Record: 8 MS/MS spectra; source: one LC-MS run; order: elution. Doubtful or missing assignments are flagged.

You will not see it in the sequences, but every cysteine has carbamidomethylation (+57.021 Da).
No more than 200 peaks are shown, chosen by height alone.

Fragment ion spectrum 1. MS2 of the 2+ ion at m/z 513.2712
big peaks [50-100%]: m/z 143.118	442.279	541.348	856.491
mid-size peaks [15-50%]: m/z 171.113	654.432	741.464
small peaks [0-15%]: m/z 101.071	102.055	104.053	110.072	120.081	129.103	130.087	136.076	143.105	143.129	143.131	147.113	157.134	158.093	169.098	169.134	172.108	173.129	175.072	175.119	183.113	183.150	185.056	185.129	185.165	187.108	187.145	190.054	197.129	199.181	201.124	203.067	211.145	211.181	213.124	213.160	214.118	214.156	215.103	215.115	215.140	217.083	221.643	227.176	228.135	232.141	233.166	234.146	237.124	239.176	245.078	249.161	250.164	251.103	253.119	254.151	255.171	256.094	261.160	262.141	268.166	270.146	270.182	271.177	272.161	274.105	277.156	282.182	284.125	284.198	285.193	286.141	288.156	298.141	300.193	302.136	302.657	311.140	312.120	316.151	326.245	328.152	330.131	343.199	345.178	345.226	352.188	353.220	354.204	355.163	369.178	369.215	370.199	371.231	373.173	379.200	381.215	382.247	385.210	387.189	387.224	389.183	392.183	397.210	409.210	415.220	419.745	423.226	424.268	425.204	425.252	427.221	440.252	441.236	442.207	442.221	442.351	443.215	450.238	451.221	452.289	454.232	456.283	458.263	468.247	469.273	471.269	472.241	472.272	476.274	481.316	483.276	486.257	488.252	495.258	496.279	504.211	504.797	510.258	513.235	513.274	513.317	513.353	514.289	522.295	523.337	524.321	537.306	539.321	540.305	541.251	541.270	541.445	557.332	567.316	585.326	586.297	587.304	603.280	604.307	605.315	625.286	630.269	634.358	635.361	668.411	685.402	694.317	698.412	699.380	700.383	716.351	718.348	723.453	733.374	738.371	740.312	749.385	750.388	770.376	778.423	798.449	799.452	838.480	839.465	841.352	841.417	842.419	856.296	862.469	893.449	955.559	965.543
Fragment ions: -
Putative peptide: unidentified
Seems to contain ions of: AVDSLVPIGR, 2+, precursor 513.80. Ions: 171.113 (b2), 175.119 (y1), 232.141 (y2), 286.141 (b3), 345.226 (y3), 373.173 (b4), 442.279 (y4), 486.257 (b5), 541.348 (y5), 585.326 (b6), 654.432 (y6), 741.464 (y7), 856.491 (y8), 955.559 (y9)

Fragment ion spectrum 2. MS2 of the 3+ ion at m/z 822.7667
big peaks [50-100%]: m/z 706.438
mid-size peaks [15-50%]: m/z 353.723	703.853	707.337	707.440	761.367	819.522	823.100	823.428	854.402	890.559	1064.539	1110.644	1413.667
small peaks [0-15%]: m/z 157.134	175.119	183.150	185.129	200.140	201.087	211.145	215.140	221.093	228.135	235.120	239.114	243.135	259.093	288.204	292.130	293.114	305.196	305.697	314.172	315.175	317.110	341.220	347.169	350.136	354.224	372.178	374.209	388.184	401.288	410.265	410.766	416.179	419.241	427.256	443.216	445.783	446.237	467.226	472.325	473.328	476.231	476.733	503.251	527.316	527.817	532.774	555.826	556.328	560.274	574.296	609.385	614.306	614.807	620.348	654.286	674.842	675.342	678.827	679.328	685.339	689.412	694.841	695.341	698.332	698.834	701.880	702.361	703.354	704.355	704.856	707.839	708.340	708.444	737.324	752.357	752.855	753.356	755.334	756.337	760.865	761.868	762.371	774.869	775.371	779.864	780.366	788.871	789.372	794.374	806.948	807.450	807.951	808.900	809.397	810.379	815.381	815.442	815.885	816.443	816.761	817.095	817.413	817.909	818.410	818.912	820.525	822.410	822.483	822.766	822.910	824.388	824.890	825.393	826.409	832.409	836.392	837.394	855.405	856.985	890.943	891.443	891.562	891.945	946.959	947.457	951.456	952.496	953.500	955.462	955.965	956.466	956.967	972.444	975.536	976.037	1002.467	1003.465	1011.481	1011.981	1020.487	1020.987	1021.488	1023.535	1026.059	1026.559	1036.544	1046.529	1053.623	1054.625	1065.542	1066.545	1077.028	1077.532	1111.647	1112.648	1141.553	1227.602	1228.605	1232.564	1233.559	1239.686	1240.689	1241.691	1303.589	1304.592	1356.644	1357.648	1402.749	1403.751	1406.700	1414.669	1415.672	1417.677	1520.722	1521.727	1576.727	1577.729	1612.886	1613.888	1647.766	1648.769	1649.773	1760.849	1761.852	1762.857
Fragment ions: -
Putative peptide: unknown

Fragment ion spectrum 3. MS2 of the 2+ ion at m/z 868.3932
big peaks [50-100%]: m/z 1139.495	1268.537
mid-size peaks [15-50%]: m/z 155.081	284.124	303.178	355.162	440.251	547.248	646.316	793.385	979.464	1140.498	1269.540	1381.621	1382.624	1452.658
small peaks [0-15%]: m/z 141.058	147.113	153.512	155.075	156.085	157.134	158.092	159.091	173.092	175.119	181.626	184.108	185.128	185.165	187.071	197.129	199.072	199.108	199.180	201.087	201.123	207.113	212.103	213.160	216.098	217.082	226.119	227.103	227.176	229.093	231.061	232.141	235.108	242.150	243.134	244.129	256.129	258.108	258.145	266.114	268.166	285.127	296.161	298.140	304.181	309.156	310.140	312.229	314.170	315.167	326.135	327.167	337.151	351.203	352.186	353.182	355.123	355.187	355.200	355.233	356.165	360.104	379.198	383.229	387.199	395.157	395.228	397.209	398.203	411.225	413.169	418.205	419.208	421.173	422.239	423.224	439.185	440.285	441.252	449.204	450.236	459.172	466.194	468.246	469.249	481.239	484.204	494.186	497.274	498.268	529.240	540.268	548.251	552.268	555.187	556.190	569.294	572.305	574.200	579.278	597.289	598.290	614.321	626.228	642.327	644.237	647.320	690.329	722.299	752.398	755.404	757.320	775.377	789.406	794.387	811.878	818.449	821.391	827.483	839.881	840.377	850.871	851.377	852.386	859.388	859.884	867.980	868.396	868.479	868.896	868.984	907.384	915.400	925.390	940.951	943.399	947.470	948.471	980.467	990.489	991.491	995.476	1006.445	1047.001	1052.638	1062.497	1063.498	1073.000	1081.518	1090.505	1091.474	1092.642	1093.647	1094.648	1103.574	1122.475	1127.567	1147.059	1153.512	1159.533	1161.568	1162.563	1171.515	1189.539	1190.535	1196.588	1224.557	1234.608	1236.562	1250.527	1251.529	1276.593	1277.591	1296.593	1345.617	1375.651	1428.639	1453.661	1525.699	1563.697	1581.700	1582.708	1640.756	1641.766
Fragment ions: -
Putative peptide: unassigned

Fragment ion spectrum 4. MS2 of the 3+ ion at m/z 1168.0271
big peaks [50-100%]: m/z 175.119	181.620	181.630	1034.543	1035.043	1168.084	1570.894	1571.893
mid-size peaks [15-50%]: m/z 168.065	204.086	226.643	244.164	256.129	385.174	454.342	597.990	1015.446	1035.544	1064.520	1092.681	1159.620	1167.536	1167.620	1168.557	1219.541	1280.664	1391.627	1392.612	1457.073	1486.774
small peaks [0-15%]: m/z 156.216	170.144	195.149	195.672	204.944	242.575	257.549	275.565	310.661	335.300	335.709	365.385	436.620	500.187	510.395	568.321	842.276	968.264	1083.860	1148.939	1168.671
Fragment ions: -
Putative peptide: unassigned

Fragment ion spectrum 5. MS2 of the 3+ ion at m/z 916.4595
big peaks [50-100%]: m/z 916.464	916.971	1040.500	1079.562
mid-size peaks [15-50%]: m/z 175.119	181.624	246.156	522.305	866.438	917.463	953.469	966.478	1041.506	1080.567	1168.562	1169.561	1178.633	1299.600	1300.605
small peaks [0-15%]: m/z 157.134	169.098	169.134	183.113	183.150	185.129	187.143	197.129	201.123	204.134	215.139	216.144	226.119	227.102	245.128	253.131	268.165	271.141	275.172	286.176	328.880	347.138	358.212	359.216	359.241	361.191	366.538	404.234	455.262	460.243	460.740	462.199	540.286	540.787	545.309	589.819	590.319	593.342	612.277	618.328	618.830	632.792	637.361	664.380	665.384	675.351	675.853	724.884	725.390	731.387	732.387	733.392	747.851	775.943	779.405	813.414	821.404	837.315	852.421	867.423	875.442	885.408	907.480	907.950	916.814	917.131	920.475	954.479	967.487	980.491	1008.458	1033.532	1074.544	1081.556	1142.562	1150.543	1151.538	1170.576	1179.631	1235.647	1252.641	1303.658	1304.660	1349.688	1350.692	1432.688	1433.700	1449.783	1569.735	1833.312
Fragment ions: -
Putative peptide: no peptide assigned

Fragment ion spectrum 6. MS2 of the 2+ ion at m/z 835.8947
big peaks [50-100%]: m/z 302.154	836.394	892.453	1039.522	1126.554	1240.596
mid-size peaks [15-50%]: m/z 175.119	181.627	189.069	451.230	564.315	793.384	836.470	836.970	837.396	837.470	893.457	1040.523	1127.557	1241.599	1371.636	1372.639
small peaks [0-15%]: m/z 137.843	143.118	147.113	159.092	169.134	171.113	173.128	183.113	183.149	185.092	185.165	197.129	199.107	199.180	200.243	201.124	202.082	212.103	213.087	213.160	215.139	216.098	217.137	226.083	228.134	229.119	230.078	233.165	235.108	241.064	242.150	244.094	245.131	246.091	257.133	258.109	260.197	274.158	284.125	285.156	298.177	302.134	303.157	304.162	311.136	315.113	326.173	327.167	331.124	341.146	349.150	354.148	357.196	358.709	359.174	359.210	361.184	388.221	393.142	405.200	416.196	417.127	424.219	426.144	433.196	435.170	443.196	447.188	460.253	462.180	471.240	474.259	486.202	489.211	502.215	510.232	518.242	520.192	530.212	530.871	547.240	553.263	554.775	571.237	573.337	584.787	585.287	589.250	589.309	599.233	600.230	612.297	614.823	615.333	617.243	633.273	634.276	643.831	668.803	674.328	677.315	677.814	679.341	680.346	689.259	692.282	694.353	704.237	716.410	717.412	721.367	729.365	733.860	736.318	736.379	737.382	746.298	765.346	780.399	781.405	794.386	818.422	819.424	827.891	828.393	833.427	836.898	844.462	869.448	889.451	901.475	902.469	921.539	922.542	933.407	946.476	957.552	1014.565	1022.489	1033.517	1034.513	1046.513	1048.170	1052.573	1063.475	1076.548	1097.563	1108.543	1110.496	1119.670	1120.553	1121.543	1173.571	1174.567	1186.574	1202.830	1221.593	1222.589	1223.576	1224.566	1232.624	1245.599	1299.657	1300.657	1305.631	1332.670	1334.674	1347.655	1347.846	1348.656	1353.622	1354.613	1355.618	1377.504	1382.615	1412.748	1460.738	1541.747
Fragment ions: -
Putative peptide: not identified

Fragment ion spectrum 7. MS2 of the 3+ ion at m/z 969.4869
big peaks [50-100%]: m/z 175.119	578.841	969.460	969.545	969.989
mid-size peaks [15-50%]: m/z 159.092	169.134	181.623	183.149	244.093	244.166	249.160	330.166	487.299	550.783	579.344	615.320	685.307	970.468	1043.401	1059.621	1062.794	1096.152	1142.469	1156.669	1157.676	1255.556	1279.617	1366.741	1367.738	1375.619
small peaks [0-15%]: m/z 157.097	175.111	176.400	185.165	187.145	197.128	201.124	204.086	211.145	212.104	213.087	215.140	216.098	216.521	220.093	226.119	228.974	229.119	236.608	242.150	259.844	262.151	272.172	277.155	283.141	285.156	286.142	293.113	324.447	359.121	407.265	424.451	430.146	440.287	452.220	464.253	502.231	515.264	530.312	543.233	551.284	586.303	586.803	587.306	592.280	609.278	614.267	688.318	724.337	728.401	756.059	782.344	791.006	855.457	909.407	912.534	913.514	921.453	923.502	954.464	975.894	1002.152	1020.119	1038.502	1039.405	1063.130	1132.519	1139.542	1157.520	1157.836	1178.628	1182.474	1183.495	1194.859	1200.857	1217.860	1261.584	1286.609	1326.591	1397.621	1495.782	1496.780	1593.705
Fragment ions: -
Putative peptide: unassigned
Seems to contain ions of: TIDIEPDIEALLSQQPR, 2+, precursor 969.52. Ions: 175.119 (y1), 215.140 (b2), 272.172 (y2), 330.166 (b3), 615.320 (y5), 728.401 (y6), 1366.741 (y12), 1495.782 (y13)

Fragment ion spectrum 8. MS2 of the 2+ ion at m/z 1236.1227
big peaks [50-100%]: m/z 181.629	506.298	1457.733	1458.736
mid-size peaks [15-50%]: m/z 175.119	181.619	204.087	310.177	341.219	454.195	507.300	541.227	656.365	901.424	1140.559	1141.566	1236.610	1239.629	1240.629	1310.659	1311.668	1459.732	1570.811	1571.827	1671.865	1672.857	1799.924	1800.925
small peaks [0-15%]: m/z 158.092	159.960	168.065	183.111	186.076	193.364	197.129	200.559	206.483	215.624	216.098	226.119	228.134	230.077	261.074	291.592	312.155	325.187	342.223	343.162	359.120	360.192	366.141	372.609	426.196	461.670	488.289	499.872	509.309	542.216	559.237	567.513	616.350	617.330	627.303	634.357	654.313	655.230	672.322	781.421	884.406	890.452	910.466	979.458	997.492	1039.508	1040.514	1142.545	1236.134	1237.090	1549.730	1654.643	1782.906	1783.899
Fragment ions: -
Putative peptide: no confident match

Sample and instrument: The sample is from Cricetulus griseus. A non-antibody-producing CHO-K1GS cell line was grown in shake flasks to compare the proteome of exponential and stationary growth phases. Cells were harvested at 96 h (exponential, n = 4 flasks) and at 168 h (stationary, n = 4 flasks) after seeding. The sample: strain: CHO-K1GS (non-antibody producing); material: cell pellet; medium: CD FortiCHO with 4 mM L-glutamine; treatment: cycloheximide before harvest; dose: 100 µg/ml for 5 min; time: 96 h (exponential phase). Proteins were proteolysed with trypsin. The measurements used Orbitrap Eclipse as the mass spectrometer and HCD for fragmentation.